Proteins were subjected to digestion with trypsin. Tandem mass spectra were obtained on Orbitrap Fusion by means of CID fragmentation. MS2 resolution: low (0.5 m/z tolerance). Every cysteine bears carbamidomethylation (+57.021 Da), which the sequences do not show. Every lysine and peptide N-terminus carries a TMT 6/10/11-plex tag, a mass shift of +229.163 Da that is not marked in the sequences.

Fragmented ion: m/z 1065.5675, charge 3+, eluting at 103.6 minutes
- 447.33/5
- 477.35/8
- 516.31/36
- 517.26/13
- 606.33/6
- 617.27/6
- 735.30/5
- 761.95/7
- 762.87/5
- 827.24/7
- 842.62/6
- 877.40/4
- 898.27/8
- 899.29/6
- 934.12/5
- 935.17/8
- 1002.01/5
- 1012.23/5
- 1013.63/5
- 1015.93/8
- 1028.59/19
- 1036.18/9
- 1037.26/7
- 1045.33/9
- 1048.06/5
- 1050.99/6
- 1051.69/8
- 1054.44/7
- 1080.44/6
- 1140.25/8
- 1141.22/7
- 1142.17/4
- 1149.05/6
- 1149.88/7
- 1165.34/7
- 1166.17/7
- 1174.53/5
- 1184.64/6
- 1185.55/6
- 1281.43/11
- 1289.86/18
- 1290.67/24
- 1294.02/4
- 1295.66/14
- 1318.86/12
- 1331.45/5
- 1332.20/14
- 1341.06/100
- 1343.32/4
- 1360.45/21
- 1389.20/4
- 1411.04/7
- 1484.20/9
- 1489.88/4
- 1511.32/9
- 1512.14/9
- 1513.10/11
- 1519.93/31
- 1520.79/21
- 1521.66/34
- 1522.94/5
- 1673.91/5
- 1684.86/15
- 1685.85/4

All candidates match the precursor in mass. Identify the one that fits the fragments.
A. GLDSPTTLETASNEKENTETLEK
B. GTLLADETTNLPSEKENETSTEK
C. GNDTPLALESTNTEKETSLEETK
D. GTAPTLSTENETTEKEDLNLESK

It's C: GNDTPLALESTNTEKETSLEETK. The number of matched b and y ions is 3 for A, 7 for B, 22 for C and 2 for D.

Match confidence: 0.99
Peak assignments:
  477.35 y2
  606.33 y3
  735.30 y4
  935.17 y6
  1036.18 y7
  761.95 y9^2+
  934.12 y12^2+
  1149.05 y16^2+
  1184.64 y17^2+
  1289.86 y19^2+
  516.31 b3
  617.27 b4
  827.24 b6
  898.27 b7
  1295.66 b20^2+
  517.26 b3 isotope
  899.29 b7 isotope
  1037.26 y7 isotope